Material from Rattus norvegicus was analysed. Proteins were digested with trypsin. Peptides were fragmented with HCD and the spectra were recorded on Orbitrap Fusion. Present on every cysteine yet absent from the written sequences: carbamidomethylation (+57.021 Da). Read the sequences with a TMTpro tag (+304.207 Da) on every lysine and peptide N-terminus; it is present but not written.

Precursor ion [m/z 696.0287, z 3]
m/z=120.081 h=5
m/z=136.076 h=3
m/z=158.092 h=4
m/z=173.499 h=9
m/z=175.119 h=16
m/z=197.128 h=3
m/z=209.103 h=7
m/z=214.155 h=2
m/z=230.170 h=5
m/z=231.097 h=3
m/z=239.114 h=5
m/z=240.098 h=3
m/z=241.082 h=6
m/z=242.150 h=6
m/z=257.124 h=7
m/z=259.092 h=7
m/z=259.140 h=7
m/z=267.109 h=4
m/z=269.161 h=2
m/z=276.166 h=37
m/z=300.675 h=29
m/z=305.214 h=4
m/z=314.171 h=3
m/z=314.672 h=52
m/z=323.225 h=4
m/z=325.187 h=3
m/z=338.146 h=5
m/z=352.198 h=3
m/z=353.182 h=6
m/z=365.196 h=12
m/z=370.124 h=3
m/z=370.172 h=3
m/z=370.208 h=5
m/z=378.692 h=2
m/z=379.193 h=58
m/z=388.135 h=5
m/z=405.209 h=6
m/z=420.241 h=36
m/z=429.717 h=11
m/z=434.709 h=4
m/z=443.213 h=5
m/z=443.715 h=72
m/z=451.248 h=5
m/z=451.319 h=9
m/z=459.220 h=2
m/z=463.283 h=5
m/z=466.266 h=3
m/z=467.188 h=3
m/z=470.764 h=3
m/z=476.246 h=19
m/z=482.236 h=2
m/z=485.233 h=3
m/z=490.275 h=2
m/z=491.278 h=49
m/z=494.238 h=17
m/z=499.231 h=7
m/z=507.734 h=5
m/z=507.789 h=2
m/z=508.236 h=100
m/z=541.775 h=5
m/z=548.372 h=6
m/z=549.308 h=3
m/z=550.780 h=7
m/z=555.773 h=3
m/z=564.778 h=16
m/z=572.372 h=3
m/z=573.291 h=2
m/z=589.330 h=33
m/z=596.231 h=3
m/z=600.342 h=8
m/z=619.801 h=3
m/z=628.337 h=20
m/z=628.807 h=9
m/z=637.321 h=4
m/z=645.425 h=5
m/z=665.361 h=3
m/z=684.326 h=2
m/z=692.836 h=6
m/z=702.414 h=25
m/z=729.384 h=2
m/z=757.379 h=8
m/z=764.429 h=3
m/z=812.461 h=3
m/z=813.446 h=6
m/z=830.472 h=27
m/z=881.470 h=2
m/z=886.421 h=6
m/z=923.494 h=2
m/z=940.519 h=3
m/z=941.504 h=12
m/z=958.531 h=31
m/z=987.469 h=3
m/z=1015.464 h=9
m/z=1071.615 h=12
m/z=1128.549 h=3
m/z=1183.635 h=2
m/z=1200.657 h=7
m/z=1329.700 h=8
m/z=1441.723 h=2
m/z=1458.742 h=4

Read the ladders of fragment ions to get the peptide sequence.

Precursor: m/z 696.0287; charge: 3+; neutral mass: 2085.064 Da.

For the y series, read from the C-terminus and start from water plus a proton (19.018):
y1 175.119: +156.101 = R
y2 276.166: +101.047 = T
y3 405.209: +129.043 = E
y4 476.246: +71.037 = A
y5 589.330: +113.084 = L/I
y6 702.414: +113.084 = L/I
y7 830.472: +128.058 = Q
y8 958.531: +128.059 = Q
y9 1071.615: +113.084 = L/I
y10 1200.657: +129.042 = E
y11 1329.700: +129.043 = E
y12 1458.742: +129.042 = E
From the last y ion to the intact peptide (MH+): 627.33 = a gap that fits H + W, after taking off the terminal +304.21 (order open)

In the b series, reading runs from the N-terminus and begins at a proton (1.007):
b1 420.241: +419.234 = D with the terminal +304.21
b2 491.278: +71.037 = A
b3 628.337: +137.059 = H
b4 757.379: +129.042 = E
b5 886.421: +129.042 = E
b6 1015.464: +129.043 = E
b7 1128.549: +113.085 = L/I

Record: peptide DAHEEEIQQILAETR, matched; mass 2085.066 Da, calculated. Caveat: nothing in these steps tells L from I.

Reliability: 0.99
Peak assignments: 508.236 b6 2+ | 443.715 b5 2+ | 379.193 b4 2+ | 314.672 b3 2+ | 491.278 b2 | 276.166 y2 | 420.241 b1 | 589.330 y5 | 958.531 y8 | 830.472 y7 | 702.414 y6 | 628.337 b3 | 476.246 y4 | 564.778 b7 2+ | 175.119 y1 | 941.504 y8-NH3 | 1071.615 y9 | 628.807 b8 2+ | 1015.464 b6 | 600.342 a3 | 757.379 b4 | 1329.700 y11 | 259.140 y2-NH3 | 259.092 int(EE) | 209.103 int(AH) | 1200.657 y10 | 257.124 int(QQ) | 499.231 b6-H2O 2+ | 813.446 y7-NH3 | 405.209 y3 | 692.836 b9 2+ | 241.082 int(EE-H2O) | 886.421 b5 | 242.150 int(IQ) | 370.208 int(IQQ) | 463.283 a2 | 388.135 int(EEE) | 239.114 int(HE-CO) | 338.146 int(AHE) | 158.092 y1-NH3 | 1458.742 y12 | 434.709 b5-H2O 2+ | 305.214 intact tag | 267.109 int(HE) | 231.097 int(ET) | 1128.549 b7 | 467.188 int(AHEE) | 555.773 b7-H2O 2+ | 940.519 y8-H2O | 370.124 int(EEE-H2O) | 470.764 y8-H2O 2+ | 812.461 y7-H2O | 314.171 int(LAE) | 987.469 a6 | 619.801 b8-H2O 2+ | 459.220 y4-NH3 | 1441.723 y12-NH3 | 729.384 a4 | 1183.635 y10-NH3 | 214.155 int(IQ-CO) | 684.326 b9-NH3 2+